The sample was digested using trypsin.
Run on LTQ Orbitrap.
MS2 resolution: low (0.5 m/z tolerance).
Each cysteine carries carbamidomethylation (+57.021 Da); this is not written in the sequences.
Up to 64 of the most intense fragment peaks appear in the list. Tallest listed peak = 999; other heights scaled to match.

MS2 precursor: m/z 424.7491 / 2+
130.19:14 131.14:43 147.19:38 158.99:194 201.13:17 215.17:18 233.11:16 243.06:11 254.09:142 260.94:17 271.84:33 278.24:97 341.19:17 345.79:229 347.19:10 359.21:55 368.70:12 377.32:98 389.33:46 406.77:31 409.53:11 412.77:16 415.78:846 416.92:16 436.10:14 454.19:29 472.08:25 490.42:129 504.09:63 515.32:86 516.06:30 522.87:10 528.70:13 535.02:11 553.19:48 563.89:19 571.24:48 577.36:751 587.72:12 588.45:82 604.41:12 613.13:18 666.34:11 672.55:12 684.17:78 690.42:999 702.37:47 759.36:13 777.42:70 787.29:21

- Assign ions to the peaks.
  147.19 y(1) +K; 278.24 y(2) +M; 377.32 y(3) +V; 490.42 y(4) +L; 577.36 y(5) +S; 690.42 y(6) +I; 345.79 y(6)^2; 777.42 y(7) +S; 389.33 y(7)^2; 158.99 b(2) +AS; 571.24 b(6); 702.37 b(7) +M; 254.09 b(3)-H2O; 454.19 b(5)-H2O; 553.19 b(6)-H2O; 131.14 a(2); 415.78 prec-H2O^2

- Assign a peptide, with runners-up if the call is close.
  1. ASISLVMK [0.99]

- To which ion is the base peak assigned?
  The identity of the m/z 690.42 peak is y(6): the last 6 residues (ISLVMK), charge 1+.

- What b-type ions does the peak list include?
  b2, b6 and b7.